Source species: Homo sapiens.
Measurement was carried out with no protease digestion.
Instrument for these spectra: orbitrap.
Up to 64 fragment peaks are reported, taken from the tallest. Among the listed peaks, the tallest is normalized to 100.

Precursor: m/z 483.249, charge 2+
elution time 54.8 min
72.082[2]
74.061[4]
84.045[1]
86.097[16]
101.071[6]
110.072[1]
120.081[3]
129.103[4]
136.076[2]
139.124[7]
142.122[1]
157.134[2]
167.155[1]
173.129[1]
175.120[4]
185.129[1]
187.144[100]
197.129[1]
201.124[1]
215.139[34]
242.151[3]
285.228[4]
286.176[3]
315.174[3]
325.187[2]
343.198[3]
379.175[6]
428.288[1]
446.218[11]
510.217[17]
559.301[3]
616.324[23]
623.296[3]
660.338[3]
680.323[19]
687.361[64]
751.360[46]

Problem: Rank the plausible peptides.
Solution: TLAGIMGM(ox)R, probability 95%

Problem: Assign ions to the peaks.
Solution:
ion	m/z
y1	175.12
y3	379.18
y4	510.22
y5	623.30
y6	680.32
y7	751.36
b2	215.14
b3	286.18
b4	343.20
y4-CH4SO	446.22
y5-CH4SO	559.30
y6-CH4SO	616.32
y7-CH4SO	687.36
b2-H2O	197.13
b4-H2O	325.19
a1	74.06
a2	187.14
LA-CO internal	157.13
LA internal	185.13
LAG internal	242.15
imm. L/I	86.10